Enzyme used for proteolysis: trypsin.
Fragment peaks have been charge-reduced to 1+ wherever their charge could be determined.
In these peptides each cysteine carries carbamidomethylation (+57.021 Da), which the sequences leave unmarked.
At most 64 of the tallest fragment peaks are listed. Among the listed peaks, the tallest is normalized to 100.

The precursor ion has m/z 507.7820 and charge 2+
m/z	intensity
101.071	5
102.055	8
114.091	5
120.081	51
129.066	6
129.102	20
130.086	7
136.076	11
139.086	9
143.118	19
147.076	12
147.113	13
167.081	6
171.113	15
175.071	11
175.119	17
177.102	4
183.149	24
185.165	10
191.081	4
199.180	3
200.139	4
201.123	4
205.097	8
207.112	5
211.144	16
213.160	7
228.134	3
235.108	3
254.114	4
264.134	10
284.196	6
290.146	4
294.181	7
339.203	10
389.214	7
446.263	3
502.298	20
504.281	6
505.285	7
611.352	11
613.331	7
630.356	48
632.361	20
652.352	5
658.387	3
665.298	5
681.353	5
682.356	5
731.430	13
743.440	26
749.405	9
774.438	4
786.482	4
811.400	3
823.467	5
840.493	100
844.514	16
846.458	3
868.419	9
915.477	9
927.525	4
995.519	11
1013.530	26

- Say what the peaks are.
  * 101.071 = Q immonium
* 147.076 = a2+
* 175.071 = b2+
* 175.119 = y1+
* 254.114 = b3-H2O+
* 290.146 = y2+
* 339.203 = internal PLQ
* 389.214 = y3+
* 502.298 = y4+
* 613.331 = y5-NH3+
* 630.356 = y5+
* 743.440 = y6+
* 823.467 = y7-NH3+
* 840.493 = y7+
* 927.525 = y8+

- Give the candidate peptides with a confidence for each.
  {"SSPLQLVDR": "99%"}

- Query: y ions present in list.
  y1, y2, y3, y4, y5, y6, y7 and y8.